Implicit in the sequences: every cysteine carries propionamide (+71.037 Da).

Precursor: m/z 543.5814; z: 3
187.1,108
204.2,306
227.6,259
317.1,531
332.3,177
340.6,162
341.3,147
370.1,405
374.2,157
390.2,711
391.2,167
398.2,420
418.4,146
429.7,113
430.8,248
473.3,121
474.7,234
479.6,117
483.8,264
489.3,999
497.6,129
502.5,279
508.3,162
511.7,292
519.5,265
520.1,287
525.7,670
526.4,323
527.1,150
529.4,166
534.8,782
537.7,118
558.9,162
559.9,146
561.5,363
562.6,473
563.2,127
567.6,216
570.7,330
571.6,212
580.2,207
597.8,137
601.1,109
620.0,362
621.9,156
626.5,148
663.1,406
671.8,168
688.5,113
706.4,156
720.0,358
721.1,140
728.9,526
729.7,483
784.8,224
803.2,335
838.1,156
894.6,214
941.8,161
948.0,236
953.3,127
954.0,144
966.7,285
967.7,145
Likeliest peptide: ATNSKGEDYCVTNR
Assignment confidence: 0.99
Also possible: none found
Formula: C65H105N21O26S
Monoisotopic mass: 1627.7260 Da
Share of listed intensity explained: 27%
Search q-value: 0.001
Precursor neutral mass: 1627.722 Da
Order taken from the database: K5-D8, T12-R14
Interpreted peaks: 390.2: y3, 489.3: y4, 663.1: y5, 332.3: y5^2+, 671.8: y11^2+, 728.9: y12^2+, 520.1: y13^3+, 374.2: b4, 803.2: b8, 483.8: b9^2+, 570.7: b10^2+, 537.7: precursor-18^3+, 391.2: y3 13C

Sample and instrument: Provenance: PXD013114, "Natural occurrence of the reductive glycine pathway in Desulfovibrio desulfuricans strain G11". The sample is from Desulfovibrio falkowii. Conditions of this sample: strain: G11 (DSM 7057); material: cells; medium: heterotrophic (acetate/H2/CO2/sulphate); time: late exponential phase. The enzyme used for digestion was trypsin. Instrument used: LTQ Orbitrap. Fragmentation used: CID. Fragments were measured at unit resolution, so match them within 0.5 m/z.